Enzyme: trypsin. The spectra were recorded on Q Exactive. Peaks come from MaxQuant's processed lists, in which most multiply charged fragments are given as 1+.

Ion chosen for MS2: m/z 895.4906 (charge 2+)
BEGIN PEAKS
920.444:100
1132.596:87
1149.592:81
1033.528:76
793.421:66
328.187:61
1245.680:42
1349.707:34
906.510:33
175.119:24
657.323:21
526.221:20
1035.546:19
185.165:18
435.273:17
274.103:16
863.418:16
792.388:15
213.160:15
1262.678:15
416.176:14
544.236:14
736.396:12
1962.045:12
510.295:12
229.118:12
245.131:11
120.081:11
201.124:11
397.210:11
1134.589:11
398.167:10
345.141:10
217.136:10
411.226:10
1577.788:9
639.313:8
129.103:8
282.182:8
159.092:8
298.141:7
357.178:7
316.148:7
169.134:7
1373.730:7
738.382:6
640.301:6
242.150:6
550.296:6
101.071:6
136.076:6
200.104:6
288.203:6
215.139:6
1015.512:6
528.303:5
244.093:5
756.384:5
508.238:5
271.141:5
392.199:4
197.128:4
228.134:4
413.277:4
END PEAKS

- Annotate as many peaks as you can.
  * 1149.592 = y10
* 793.421 = y7
* 328.187 = b3
* 1349.707 = y12
* 906.510 = y8
* 175.119 = y1
* 1035.546 = y9
* 185.165 = a2
* 435.273 = y3
* 213.160 = b2
* 1262.678 = y11
* 736.396 = y6
* 510.295 = b5-H2O
* 120.081 = F immonium
* 298.141 = DLS-H2O internal
* 357.178 = INE internal
* 316.148 = DLS internal
* 550.296 = y4
* 288.203 = y2
* 528.303 = b5

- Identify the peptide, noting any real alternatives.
  VLDLSINEIGSVDFLR
Estimated confidence: 0.99

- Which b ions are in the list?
  b2, b3 and b5.

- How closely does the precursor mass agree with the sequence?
  By calculation the m/z is 895.4884, which means an error of +2.5 ppm.